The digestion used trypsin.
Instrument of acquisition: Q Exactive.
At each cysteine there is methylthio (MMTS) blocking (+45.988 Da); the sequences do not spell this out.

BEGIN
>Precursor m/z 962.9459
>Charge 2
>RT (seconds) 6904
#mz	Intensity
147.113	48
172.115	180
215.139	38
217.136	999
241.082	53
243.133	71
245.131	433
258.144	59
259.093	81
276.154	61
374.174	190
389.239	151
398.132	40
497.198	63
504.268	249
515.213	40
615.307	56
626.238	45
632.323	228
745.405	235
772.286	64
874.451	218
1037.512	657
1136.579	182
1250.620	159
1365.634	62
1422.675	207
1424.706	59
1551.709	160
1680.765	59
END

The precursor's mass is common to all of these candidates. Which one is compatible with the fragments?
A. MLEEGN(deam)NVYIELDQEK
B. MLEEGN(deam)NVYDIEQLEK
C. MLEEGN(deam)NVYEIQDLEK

C (MLEEGN(deam)NVYEIQDLEK). Count of matched b and y ions: 13 for A, 13 for B and 16 for C.

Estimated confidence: fairly confident
Lower-ranked matches: MLEEGNN(deam)VYEIQDLEK, doubtful
Peaks accounted for (first sequence):
147.11	y1
215.14	internal LE-28
217.14	a2
241.08	internal EE-18
243.13	internal LE
245.13	b2
258.14	y2-18
259.09	internal EE
276.15	y2
374.17	b3
389.24	y3
504.27	y4
632.32	y5
745.41	y6
772.29	b7-17
874.45	y7
1037.51	y8
1136.58	y9
1250.62	y10
1365.63	y11
1422.68	y12
1551.71	y13
1680.77	y14